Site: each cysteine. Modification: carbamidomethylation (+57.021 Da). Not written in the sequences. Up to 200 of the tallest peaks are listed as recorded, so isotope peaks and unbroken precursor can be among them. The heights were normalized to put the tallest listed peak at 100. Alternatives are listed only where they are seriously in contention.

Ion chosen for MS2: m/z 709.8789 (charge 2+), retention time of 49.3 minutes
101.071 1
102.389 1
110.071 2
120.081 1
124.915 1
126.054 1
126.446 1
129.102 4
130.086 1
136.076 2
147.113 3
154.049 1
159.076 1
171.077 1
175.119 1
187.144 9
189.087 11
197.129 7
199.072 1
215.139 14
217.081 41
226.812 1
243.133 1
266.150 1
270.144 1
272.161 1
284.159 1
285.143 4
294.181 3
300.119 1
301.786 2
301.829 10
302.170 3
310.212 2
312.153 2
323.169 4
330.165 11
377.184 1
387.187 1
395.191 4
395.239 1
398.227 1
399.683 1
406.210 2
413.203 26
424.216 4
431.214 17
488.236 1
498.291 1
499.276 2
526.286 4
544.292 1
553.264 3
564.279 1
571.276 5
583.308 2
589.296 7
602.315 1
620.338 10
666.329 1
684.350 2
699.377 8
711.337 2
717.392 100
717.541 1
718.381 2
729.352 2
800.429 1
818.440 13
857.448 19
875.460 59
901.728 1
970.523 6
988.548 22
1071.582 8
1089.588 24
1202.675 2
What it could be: {"SEITLGTPPQTFK": "99%"}
Modifications: none; Calculated mass: 1417.7453 Da; Backbone bonds with an ion: 9 of 12; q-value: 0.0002; Source protein: Peptidase A1 domain-containing protein (SMACR_03712, A0A8S8ZYK3); Protein positions: 87-99; Species: Sordaria macrospora; Neutral mass: 1417.743 Da
Annotated peaks:
ion	m/z
imm Q	101.071
imm F	120.081
y1-H2O+	129.102
y1-NH3+	130.086
y1+	147.113
int(GT)	159.076
int(IT-CO)	187.144
a2+	189.087
int(IT-H2O)	197.129
b2-H2O+	199.072
int(IT)	215.139
b2+	217.081
int(EI)	243.133
int(TLG)	272.161
y2+	294.181
a3+	302.170
b3-H2O+	312.153
int(PPQ)	323.169
b3+	330.165
int(QTF)	377.184
b4-H2O+	413.203
int(TPPQ)	424.216
b4+	431.214
b5-H2O+	526.286
b5+	544.292
b6-H2O+	583.308
y5+	620.338
b7-H2O+	684.350
y6-H2O+	699.377
y6+	717.392
y7-H2O+	800.429
y7+	818.440
y8-H2O+	857.448
y8+	875.460
y9+	988.548
y10-H2O+	1071.582
y10+	1089.588
y11+	1202.675

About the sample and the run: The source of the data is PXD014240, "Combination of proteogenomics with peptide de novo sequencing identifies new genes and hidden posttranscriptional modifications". Biological source: Sordaria macrospora. Conditions of this sample: strain: R19027 (wild type); genotype: wild type; genome: PRJNA391581; material: mycelium; time: 7 days; medium: BMM liquid medium; method: trypsin digestion, pH 8. Digestion enzyme: trypsin.